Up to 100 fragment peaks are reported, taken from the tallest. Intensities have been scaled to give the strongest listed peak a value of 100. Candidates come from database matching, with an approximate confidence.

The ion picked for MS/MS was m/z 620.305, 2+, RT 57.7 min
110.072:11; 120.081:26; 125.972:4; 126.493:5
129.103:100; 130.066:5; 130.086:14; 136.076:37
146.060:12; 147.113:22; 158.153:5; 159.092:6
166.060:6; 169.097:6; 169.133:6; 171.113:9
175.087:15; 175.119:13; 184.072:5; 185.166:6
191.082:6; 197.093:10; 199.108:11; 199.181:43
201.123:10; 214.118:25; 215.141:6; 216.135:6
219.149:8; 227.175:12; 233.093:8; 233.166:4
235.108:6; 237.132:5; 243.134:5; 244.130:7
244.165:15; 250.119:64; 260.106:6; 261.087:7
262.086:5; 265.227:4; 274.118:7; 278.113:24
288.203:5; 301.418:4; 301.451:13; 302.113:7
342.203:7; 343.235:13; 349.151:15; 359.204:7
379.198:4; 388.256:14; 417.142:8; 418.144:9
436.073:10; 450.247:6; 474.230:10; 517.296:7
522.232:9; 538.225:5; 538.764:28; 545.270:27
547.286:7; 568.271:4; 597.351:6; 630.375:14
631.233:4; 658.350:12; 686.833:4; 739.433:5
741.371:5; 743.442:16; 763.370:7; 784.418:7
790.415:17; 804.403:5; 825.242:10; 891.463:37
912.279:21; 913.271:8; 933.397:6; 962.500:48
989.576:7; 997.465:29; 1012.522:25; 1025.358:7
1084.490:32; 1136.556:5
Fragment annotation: {"y1-H2O": 129.10, "y1-NH3": 130.09, "imm(Y)": 136.08, "y1": 147.11, "a2": 250.12, "b2-H2O": 260.11, "b2-NH3": 261.09, "b2": 278.11, "b3": 349.15, "y4": 388.26, "y5": 517.30, "y6": 630.38, "y7": 790.42, "y8": 891.46, "y9": 962.50}
Match: NYATC[+57.0215]LEGALK 0.99
Modified residues: carbamidomethylation on C5 | Elemental formula: C53H86N14O18S | Matched intensity: 36% | Cleavages seen: 7 of 10 | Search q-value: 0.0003 | From protein: glutamine--fructose-6-phosphate transaminase (isomerizing) (gfpt2, Q3S343) | Residues: 548-558 | Termini: one end was not made by the enzyme | Order taken from the database: N1-Y2, G8-L10

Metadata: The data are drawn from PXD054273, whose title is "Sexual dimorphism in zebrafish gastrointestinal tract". Sample from Danio rerio. Proteins were cut into peptides with trypsin. Recorded with HCD fragmentation (instrument: Q Exactive HF).